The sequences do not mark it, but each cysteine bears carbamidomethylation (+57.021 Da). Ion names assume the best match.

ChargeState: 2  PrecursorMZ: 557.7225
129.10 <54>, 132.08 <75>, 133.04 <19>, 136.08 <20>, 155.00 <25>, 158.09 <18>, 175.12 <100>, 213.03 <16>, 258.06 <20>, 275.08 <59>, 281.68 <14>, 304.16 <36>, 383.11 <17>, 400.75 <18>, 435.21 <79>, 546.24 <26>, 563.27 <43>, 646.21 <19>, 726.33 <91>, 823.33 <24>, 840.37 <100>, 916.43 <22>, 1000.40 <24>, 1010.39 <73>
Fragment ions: 840.37 y6, 175.12 y1, 726.33 y5, 435.21 y3, 275.08 b2, 563.27 y4, 304.16 y2, 546.24 y4-NH3, 823.33 y6-NH3, 1000.40 y7, 136.08 imm Y, 258.06 b2-NH3, 133.04 imm C(cam), 158.09 y1-NH3
What it could be:
1) NCNYQMER - 99%
Precursor error: -2.4 ppm
Backbone bonds with an ion: 7 of 7
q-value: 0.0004
Order not fixed by the main ion series: none

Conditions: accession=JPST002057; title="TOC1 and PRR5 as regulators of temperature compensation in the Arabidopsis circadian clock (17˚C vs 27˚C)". The sample derives from Arabidopsis thaliana. For digestion, trypsin was used. The peptide ions were fragmented by HCD; the mass spectrometer was Orbitrap Exploris 480.